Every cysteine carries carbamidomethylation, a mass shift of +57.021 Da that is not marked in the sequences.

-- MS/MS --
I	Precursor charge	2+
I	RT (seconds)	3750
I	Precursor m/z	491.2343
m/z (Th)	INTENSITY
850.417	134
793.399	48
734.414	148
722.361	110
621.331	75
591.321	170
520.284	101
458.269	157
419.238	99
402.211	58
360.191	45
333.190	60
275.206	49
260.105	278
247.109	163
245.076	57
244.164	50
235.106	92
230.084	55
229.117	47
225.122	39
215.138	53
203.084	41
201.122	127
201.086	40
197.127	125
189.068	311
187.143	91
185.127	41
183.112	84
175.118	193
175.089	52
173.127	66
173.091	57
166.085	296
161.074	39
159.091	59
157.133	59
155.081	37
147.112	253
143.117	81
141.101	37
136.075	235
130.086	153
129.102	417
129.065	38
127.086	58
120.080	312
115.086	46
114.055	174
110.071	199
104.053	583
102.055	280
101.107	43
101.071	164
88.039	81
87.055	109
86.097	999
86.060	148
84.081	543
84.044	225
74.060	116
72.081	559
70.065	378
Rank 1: MGAMATPFR
Estimated confidence: 99%
Formula: C42H68N12O11S2; Monoisotopic mass: 980.4572 Da; Precursor error: -3.2 ppm; Intensity explained: 29%; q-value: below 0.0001; Protein match: Tight junction protein 2a (zona occludens 2) (TJP2, A0A671XIC6); Location: 570-578; Species: Sparus aurata; Neutral mass: 980.454 Da
Annotated peaks:
104.05: Imm-M
70.07: Imm-P
120.08: Imm-F
189.07: b2
260.11: b3
175.12: y1
591.32: y5
850.42: y8
74.06: Imm-T
722.36: y6
520.28: y4
419.24: y3
402.21: y3-NH3
793.40: y7
161.07: a2

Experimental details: Source species: Sparus aurata. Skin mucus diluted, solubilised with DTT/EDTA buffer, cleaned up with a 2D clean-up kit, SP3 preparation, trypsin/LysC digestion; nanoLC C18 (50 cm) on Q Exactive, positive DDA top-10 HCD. Conditions of this sample: material: skin mucus; treatment: repeated net-handling. Digestion of the proteins employed trypsin. Measurements were performed with Q Exactive as the instrument.